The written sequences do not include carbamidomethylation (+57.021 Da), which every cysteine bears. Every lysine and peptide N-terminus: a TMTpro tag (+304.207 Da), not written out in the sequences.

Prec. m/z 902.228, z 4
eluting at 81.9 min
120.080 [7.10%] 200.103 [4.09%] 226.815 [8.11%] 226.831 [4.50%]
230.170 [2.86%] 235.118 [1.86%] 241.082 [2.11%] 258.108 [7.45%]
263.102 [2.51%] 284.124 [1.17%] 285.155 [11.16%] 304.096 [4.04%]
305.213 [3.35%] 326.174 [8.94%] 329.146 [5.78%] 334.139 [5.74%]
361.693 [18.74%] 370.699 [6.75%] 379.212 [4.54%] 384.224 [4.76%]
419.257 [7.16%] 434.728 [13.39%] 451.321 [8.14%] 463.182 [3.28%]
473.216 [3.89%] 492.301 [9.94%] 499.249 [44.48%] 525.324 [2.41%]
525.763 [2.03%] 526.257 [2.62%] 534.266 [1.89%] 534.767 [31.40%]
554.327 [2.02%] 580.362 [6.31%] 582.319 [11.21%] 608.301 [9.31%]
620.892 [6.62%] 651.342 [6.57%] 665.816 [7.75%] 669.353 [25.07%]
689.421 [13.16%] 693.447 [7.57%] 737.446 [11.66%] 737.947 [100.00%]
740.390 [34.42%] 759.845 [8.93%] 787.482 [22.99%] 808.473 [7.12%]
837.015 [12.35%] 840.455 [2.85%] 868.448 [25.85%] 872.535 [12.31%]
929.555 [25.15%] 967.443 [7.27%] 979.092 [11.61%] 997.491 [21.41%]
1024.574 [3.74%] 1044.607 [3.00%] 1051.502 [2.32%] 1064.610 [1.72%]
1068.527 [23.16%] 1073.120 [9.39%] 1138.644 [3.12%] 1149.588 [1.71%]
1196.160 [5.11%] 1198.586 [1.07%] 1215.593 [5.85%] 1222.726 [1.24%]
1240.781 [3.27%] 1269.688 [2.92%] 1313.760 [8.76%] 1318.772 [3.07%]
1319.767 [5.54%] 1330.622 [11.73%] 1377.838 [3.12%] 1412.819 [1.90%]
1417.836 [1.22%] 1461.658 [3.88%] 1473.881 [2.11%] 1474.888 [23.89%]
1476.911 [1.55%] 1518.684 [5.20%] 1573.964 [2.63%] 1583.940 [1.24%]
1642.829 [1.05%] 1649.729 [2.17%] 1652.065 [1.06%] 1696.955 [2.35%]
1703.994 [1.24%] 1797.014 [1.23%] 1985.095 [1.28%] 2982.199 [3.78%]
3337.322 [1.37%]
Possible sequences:
1) NYSAQEAFDMGMVNAVVPHKDLEK (very strong, 99%)
Modifications: only the fixed ones | Chemical formula: C141[13C]21H256N34[15N]6O47S2 | Monoisotopic mass: 3604.8840 Da | Matched intensity: 70% | Bonds covered: 23 of 23 | From protein: 1,4-dihydroxy-2-naphthoyl-CoA synthase (menB, Q6MHP8) | Protein positions: 203-226 | Precursor neutral mass: 3604.883 Da | Residues the ladder does not order: none
Peaks accounted for: {"120.080": "immonium F", "200.103": "internal-AQ", "235.118": "internal-PH", "258.108": "internal-QE", "263.102": "internal-FD", "285.155": "internal-VNA", "304.096": "internal-DMG", "305.213": "intact tag", "329.146": "internal-AQE", "334.139": "internal-AFD", "384.224": "internal-VNAV", "419.257": "b1", "451.321": "y1", "463.182": "internal-EAFD", "492.301": "y7^3", "525.324": "y8^3", "554.327": "a2", "580.362": "y2", "582.319": "b2", "620.892": "y5^2", "651.342": "b3-H2O", "669.353": "b3", "689.421": "y6^2", "693.447": "y3", "737.947": "y7^2", "740.390": "b4", "787.482": "y8^2", "808.473": "y4", "837.015": "y9^2", "840.455": "a5", "868.448": "b5", "872.535": "y10^2", "929.555": "y11^2", "979.092": "y12^2", "997.491": "b6", "1024.574": "internal-PHKDLE", "1044.607": "y13^2", "1051.502": "b7-NH3", "1064.610": "y14-NH3^2", "1068.527": "b7", "1073.120": "y14^2", "1138.644": "y15^2", "1196.160": "y16^2", "1215.593": "b8", "1240.781": "y5", "1269.688": "y17^2", "1330.622": "b9", "1377.838": "y6", "1461.658": "b10", "1474.888": "y7", "1518.684": "b11", "1573.964": "y8", "1649.729": "b12"}

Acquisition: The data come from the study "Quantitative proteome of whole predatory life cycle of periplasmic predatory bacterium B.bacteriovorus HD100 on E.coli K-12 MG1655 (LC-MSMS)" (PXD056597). Organism(s): Bdellovibrio bacteriovorus HD100. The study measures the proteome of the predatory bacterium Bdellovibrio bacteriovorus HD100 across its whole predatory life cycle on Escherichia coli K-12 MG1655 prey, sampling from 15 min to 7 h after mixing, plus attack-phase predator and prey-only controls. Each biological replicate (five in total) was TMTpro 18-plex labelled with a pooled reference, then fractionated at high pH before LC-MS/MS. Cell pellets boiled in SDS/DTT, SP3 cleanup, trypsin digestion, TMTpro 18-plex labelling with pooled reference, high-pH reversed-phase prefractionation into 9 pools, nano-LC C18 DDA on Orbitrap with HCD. Sample conditions: strain: HD100 and K-12 MG1655; material: cell pellet; genotype: wild type; medium: Ca/HEPES buffer. The digest was prepared with trypsin. The instrument in this experiment was Orbitrap Fusion Lumos.